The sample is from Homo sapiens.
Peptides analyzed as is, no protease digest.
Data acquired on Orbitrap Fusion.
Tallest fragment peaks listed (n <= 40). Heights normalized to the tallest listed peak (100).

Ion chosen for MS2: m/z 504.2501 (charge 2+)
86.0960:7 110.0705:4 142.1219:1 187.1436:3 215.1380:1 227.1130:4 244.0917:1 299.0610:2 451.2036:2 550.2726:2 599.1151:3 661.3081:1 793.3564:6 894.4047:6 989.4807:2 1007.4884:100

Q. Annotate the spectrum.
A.
y2	227.11
y4	451.20
y5	550.27
y7	793.36
y8	894.40
b2	215.14
y6-NH3	661.31
a2	187.14
precursor	1007.49
imm L/I	86.10
imm H	110.07

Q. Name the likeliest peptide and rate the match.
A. LTDQVSHHA - 0.99

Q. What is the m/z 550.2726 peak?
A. The m/z 550.2726 peak is y5, meaning the last 5 residues (VSHHA), charge 1+.

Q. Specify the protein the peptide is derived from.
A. Atlastin-2 (ATL2, Q8NHH9), residues 570 to 578.

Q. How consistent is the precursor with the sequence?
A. The calculated m/z equals 504.2489; accordingly, the error equals +2.4 ppm.